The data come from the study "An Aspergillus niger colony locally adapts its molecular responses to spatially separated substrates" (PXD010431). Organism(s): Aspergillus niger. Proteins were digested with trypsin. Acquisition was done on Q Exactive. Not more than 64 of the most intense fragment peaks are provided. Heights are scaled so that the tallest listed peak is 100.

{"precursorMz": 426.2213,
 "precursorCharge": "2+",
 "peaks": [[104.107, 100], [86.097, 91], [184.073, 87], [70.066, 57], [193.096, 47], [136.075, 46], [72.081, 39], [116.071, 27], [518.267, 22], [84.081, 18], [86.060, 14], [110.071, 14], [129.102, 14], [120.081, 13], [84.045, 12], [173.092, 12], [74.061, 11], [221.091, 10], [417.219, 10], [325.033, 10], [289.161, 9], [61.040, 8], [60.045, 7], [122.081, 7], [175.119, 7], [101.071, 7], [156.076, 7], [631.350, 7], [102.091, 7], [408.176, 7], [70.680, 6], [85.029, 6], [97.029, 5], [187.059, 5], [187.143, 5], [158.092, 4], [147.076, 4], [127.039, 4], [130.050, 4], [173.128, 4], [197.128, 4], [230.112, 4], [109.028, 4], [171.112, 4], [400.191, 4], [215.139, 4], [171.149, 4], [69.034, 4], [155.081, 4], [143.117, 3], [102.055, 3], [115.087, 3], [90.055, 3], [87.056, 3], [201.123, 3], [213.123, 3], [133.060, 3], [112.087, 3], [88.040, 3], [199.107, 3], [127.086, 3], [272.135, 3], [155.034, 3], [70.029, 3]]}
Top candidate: GYLTQGGR (0.75)
Annotated peaks:
* 74.06 = immonium T
* 84.05 = immonium Q-NH3
* 86.10 = immonium L/I
* 101.07 = immonium Q
* 112.09 = immonium R-NH3
* 136.08 = immonium Y
* 158.09 = y1-NH3+
* 175.12 = y1+
* 193.10 = a2+
* 221.09 = b2+
* 272.14 = y3-NH3+
* 289.16 = y3+
* 400.19 = y4-NH3+
* 417.22 = y4+
* 518.27 = y5+
* 631.35 = y6+